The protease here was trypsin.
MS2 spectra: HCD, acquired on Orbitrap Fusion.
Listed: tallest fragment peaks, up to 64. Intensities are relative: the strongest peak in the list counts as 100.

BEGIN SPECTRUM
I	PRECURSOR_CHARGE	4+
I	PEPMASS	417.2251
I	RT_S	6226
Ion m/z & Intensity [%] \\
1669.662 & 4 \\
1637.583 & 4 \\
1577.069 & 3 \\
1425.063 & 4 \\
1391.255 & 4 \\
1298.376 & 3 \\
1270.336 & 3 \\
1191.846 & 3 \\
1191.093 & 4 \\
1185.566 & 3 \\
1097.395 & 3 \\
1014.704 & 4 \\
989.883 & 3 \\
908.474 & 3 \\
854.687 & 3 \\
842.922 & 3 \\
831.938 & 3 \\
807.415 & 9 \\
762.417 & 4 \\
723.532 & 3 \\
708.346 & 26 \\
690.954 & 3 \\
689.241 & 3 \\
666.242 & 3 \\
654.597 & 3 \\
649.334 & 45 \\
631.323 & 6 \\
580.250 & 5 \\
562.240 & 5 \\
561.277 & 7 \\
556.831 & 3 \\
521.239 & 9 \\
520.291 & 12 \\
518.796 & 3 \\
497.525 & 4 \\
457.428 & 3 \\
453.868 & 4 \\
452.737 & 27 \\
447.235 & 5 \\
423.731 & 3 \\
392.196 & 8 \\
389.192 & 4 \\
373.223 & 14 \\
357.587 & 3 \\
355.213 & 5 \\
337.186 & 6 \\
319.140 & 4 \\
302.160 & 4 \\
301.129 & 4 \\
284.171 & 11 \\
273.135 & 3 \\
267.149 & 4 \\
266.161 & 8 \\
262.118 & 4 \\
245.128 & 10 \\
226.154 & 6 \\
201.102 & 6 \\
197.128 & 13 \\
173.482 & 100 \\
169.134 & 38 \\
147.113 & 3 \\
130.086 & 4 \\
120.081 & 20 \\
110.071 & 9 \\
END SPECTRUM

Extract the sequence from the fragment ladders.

The precursor is at m/z 417.2251, its charge is 4+, and its neutral mass is 1664.871 Da.

y series, C-terminal residue first, counted from water plus a proton (19.018):
y1 147.113: +128.095 = K
y2 284.171: +137.058 = H
y3 447.235: +163.064 = Y
y4 561.277: +114.042 = N
y5 708.346: +147.069 = F
y6 807.415: +99.069 = V
MH+ exceeds the last y ion by 858.46, corresponding to a gap, left open

b series | from N-terminus | start H+ (1.007):
b2 226.154: +225.147 = a gap that may be K + P (this step gives no order)
b3 373.223: +147.069 = F
b4 520.291: +147.068 = F
b5 649.334: +129.043 = E
b6 762.417: +113.083 = L/I

The complement of y 807.415 lies 97.05 from b 762.417: P

Together the steps give [gap 225.147]FFELPVFNYHK, with each open stretch written as its mass. Mass does not tell L from I, so L stands for either.

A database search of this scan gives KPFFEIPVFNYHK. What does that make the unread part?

225.147 = KP (calculated 225.148)
The whole peptide comes to 1664.871 Da, against 1664.871 measured.

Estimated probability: 99%
Annotated peaks:
110.071 → Imm-H
120.081 → Imm-F
130.086 → y1-NH3
147.113 → y1
169.134 → int PV-CO
197.128 → int PV
226.154 → b2
245.128 → int PF
262.118 → int FN
266.161 → y2-H2O
273.135 → int YH-CO
284.171 → y2
301.129 → int YH
302.160 → y7³⁺
355.213 → b3-H2O
373.223 → b3
392.196 → int PFF
447.235 → y3
452.737 → y7²⁺
520.291 → b4
521.239 → int PFFE
561.277 → y4
562.240 → int FNYH
631.323 → b5-H2O
649.334 → b5
708.346 → y5
762.417 → b6
807.415 → y6